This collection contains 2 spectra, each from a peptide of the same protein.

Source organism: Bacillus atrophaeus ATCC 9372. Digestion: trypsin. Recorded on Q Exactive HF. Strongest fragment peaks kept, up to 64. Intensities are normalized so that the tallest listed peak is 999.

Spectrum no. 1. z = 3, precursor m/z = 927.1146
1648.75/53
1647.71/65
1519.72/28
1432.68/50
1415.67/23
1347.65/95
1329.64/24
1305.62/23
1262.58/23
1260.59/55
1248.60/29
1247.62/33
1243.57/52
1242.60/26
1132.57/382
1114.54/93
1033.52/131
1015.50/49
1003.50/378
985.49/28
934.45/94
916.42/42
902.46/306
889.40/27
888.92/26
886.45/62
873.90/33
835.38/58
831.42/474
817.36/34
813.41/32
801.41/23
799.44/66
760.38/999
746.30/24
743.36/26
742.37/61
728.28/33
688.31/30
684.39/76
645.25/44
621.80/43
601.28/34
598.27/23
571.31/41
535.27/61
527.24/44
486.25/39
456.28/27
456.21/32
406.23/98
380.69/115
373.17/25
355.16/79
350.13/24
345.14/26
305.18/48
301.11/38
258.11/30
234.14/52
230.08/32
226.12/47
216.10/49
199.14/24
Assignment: VVKEDIDSFVN(+0.98)GGASQETAAPQETASK
Estimated probability: 0.98
Annotation:
- 199.14: b2
- 216.10: internal SQ
- 226.12: internal PQ
- 230.08: internal N(+0.98)GG
- 234.14: y2
- 258.11: internal QE
- 301.11: internal N(+0.98)GGA
- 305.18: y3
- 345.14: internal SQE
- 350.13: internal DSF
- 355.16: internal PQE
- 373.17: internal KED
- 380.69: y7++
- 406.23: y4
- 456.21: internal PQET
- 456.28: b4
- 486.25: internal KEDI
- 535.27: y5
- 571.31: b5
- 621.80: y12-H2O++
- 684.39: b6
- 742.37: y7-H2O
- 743.36: y7-NH3
- 760.38: y7
- 813.41: y8-H2O
- 831.42: y8
- 873.90: y18++
- 886.45: b8
- 888.92: b17++
- 902.46: y9
- 985.49: y10-H2O
- 1003.50: y10
- 1015.50: b9-H2O
- 1033.52: b9
- 1114.54: y11-H2O
- 1242.60: y12-H2O
- 1243.57: y12-NH3
- 1247.62: b11
- 1260.59: y12
- 1329.64: y13-H2O
- 1347.65: y13
- 1415.67: b14-NH3
- 1432.68: b14
- 1519.72: b15

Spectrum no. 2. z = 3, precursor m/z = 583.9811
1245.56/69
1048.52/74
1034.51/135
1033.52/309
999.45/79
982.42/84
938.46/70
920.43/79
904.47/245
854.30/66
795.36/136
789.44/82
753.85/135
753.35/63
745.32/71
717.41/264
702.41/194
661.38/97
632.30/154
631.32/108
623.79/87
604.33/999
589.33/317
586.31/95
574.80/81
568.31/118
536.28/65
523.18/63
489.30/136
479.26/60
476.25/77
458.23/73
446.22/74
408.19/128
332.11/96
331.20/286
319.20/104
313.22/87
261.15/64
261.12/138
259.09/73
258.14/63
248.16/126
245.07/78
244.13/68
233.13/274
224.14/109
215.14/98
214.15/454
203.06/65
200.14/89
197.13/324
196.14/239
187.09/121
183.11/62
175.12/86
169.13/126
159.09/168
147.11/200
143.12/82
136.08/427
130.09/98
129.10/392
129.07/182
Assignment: KAIFEISDEIN(+0.98)GLATK
Estimated probability: 0.99
Annotation:
- 129.10: y1-H2O
- 130.09: y1-NH3
- 147.11: y1
- 183.11: b2-NH3
- 200.14: b2
- 248.16: y2
- 313.22: b3
- 319.20: y3
- 332.11: internal SDE
- 489.30: y5
- 586.31: y6-H2O
- 589.33: b5
- 604.33: y6
- 631.32: b11++
- 702.41: b6
- 717.41: y7
- 789.44: b7
- 904.47: b8
- 1033.52: b9
- 1048.52: y10

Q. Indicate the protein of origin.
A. Dihydrolipoamide acetyltransferase component of pyruvate dehydrogenase complex (BATR1942_05070, A0ABM5LW19).

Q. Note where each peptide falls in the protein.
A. VVKEDIDSFVNGGASQETAAPQETASK (169-195), KAIFEISDEINGLATK (329-344).

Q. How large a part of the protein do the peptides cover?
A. A total of 43 of 444 residues (10%).